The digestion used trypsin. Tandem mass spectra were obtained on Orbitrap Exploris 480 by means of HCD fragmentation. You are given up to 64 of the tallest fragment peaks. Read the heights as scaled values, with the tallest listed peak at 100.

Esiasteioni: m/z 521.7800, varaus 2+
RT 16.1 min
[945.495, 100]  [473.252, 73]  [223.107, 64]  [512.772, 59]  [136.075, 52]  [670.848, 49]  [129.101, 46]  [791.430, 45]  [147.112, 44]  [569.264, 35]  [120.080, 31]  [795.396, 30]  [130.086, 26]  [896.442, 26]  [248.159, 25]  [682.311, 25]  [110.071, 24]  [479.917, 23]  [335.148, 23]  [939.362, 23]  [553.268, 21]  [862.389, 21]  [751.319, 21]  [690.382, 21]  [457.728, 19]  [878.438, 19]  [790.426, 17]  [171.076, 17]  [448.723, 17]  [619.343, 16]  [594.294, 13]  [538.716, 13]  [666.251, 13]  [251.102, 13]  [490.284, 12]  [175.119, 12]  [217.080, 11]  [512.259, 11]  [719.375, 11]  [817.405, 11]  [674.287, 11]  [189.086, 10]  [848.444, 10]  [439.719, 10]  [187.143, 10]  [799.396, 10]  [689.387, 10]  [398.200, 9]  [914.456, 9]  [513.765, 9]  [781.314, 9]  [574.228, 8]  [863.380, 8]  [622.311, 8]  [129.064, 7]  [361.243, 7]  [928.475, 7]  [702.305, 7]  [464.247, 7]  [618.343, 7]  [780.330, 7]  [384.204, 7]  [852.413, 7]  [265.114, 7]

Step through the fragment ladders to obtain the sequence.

With m/z 521.7800 and charge 2+, the precursor has a neutral mass of 1041.545 Da.

Stepping through the y ions from the C-terminus, beginning from water plus a proton (19.018):
y1 147.112: +128.094 = K
y2 248.159: +101.047 = T
y3 361.243: +113.084 = L/I
y4 490.284: +129.041 = E
y(n) 848.444: +358.160 = an unresolved gap
y(n) 945.495: +97.051 = P
Spacing between the final y ion and MH+: 97.06 = P

The b series goes from the N-terminus, and its starting value is a proton (1.007):
b(n) 553.268: +552.261 = an unresolved gap
b(n) 682.311: +129.043 = E
b(n) 795.396: +113.085 = L/I
b(n) 896.442: +101.046 = T
(MH+ - H2O) less the final b ion: 128.10 = K

Partial sequence: PP[358.160]ELTK. L stands for leucine or isoleucine, which have the same mass.

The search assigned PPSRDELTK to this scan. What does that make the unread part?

- SRD: calculated 358.160, observed 358.160
Calculated mass 1041.545 Da; observed 1041.545 Da.

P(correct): 99%
Ion assignments:
  147.11 y1 +K
  248.16 y2 +T
  361.24 y3 +L
  490.28 y4 +E
  848.44 y7 +SRD
  945.50 y8 +P
  473.25 y8++
  553.27 b5
  682.31 b6 +E
  795.40 b7 +L
  398.20 b7++
  896.44 b8 +T
  448.72 b8++
  129.10 y1-H2O
  130.09 y1-NH3
  928.48 y8-NH3
  464.25 y8-H2O++
  878.44 b8-H2O
  439.72 b8-H2O++
  512.77 precursor-H2O++